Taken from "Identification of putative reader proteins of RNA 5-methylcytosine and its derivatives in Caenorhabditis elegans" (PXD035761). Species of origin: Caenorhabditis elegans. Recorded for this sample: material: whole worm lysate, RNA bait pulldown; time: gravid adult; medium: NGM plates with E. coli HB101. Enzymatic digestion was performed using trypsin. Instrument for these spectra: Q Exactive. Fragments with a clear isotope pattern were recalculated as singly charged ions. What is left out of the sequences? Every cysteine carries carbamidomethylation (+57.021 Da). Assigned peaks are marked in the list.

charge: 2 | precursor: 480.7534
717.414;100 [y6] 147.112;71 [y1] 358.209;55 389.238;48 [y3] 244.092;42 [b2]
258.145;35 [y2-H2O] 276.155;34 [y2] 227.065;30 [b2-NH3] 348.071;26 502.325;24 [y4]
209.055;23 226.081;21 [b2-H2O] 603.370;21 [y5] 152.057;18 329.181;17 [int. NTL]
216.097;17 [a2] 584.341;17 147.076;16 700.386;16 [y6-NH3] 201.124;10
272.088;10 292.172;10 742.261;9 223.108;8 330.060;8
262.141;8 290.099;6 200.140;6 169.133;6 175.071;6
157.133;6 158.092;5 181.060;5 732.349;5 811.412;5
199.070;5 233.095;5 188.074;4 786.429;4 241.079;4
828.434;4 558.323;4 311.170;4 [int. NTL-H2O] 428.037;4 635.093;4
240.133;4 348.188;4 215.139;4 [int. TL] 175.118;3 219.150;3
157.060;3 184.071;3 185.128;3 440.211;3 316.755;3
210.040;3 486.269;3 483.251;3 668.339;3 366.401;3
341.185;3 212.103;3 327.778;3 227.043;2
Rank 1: DQNTLLEK (0.99)
Modified residues: none
Elemental formula: C40H69N11O16
Calculated mass: 959.4924 Da
Precursor mass error: -0.1 ppm
Intensity explained: 57%
Bond coverage: 6 of 7
From protein: U3 small nucleolar ribonucleoprotein protein MPP10 (CELE_Y75B8A.7, Q9XW58)
Taxon: Caenorhabditis elegans